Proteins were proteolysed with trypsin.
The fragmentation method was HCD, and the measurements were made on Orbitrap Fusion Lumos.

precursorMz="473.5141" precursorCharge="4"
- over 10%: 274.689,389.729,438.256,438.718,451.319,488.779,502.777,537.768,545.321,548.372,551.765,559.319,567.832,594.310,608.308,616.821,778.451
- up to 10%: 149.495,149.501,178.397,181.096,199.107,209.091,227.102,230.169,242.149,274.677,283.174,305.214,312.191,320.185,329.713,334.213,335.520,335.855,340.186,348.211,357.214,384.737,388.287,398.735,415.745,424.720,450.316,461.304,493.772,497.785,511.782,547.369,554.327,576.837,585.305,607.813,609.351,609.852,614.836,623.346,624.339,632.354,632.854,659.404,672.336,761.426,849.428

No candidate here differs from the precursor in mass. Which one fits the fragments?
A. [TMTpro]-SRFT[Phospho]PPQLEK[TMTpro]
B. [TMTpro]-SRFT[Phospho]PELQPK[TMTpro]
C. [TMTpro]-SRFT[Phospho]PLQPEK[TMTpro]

It's B: [TMTpro]-SRFT[Phospho]PELQPK[TMTpro].

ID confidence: near certain, 98%
Fragment assignments: [(451.319, "y1"), (548.372, "y2"), (274.689, "y2^2+"), (274.677, "b2^2+"), (348.211, "b3^2+"), (438.718, "b4^2+"), (551.765, "b6^2+"), (608.308, "b7^2+"), (672.336, "b8^2+"), (659.404, "y3-NH3"), (778.451, "b4-H3PO4"), (389.729, "b4-H3PO4^2+"), (438.256, "b5-H3PO4^2+"), (502.777, "b6-H3PO4^2+"), (559.319, "b7-H3PO4^2+"), (623.346, "b8-H3PO4^2+"), (199.107, "int. PE-CO"), (209.091, "int. PE-H2O"), (227.102, "int. PE"), (242.149, "int. LQ"), (340.186, "int. PEL"), (305.214, "intact tag")]